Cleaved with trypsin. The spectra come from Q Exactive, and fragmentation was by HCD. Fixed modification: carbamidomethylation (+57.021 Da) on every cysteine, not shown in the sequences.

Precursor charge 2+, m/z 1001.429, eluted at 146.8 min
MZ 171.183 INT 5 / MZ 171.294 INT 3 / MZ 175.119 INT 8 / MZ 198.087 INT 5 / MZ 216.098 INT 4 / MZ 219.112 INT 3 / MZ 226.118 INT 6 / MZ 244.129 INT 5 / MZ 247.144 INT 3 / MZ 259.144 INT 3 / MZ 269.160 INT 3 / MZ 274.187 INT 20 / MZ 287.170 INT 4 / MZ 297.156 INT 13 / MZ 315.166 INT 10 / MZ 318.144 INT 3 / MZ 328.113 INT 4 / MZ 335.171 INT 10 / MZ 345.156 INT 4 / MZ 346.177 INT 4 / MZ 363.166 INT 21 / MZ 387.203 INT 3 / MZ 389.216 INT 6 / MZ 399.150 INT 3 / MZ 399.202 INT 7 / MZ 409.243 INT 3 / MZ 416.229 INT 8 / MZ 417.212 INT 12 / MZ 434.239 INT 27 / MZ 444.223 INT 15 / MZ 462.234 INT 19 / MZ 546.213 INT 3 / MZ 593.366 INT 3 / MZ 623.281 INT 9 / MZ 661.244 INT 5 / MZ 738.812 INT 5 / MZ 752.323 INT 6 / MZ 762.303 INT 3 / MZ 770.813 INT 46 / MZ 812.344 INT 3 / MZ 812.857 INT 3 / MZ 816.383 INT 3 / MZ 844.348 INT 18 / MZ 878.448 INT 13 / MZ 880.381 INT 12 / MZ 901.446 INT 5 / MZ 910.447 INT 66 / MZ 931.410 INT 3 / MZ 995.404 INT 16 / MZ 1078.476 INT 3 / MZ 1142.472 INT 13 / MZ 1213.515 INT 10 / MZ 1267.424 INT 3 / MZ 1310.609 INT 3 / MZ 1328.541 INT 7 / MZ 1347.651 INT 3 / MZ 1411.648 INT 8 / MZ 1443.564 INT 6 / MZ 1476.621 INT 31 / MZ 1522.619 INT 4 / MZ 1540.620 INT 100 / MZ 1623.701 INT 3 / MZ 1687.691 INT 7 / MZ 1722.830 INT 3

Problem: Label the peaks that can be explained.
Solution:
y1 175.119
y2 274.187
y3 389.216
y5 623.281
y6 752.323
y7 880.381
y8 995.404
y9 1142.472
y10 1213.515
y11 1328.541
y12 1443.564
y13 1540.620
y13++ 770.813
y14 1687.691
y14++ 844.348
b3 244.129
b4 315.166
b5 462.234
y7-CH4SO 816.383
y8-CH4SO 931.410
y9-CH4SO 1078.476
y13-CH4SO 1476.621
y13-H2O 1522.619
y13-CH4SO++ 738.812
y13-NH3++ 762.303
y14-CH4SO++ 812.344
b3-H2O 226.118
b4-H2O 297.156
b5-H2O 444.223
a4 287.170
a5 434.239
internal-GSA-H2O 198.087
internal-GSA 216.098
internal-AF 219.112
internal-PDD 328.113
internal-GSAF 363.166
internal-PDDA 399.150
internal-PDDAFD 661.244

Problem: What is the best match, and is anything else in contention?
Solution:
1. VGSAFPDDAFDQESM(ox)DVR - 99%

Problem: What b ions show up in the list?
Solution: b3, b4 and b5.